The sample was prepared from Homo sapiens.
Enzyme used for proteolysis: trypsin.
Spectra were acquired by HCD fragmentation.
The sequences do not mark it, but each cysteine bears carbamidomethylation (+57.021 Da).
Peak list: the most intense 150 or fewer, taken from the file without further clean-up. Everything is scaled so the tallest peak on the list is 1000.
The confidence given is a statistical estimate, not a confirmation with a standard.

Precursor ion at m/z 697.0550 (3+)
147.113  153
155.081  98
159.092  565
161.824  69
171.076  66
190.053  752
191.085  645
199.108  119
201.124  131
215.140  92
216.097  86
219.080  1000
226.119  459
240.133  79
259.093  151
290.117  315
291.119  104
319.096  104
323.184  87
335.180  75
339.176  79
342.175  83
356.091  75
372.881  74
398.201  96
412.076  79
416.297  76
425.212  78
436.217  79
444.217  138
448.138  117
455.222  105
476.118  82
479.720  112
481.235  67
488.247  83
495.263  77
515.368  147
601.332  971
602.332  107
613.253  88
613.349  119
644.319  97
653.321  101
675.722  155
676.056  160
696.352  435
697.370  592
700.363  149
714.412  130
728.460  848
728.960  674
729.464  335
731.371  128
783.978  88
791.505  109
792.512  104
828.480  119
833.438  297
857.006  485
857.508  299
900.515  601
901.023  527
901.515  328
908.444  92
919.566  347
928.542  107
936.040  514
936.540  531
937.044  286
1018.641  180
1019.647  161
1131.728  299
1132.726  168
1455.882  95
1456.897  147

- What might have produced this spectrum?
  M(+15.99)AASGAEPQVLVQYLVLRK 99%

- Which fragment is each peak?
  147.11 [y1], 416.30 [y3], 515.37 [y4], 791.51 [y6], 919.57 [y7], 1018.64 [y8], 1131.73 [y9], 1455.88 [y12], 728.46 [y12++], 828.48 [y14++], 857.01 [y15++], 900.52 [y16++], 936.04 [y17++], 219.08 [b2], 290.12 [b3], 783.98 [y13-H2O++], 155.08 [b2-CH4SO], 226.12 [b3-CH4SO], 191.09 [a2], 675.72 [precursor-CH4SO+++], 216.10 [int ASG], 291.12 [b3 iso1], 676.06 [precursor-CH4SO+++ iso1], 728.96 [y12++ iso1], 729.46 [y12++ iso2], 792.51 [y6 iso1], 857.51 [y15++ iso1], 901.02 [y16++ iso1], 936.54 [y17++ iso1], 937.04 [y17++ iso2], 1019.65 [y8 iso1], 1132.73 [y9 iso1], 1456.90 [y12 iso1]

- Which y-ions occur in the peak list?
  y1, y3, y4, y6, y7, y8, y9, y12, y14, y15, y16 and y17.

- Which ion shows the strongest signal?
  Ion: b2. m/z: 219.080. Corresponds to the first 2 residues (MA), charge 1+.

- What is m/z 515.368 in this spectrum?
  m/z 515.368 = y4; the last 4 residues (VLRK), charge 1+.

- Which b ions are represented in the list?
  b2 and b3.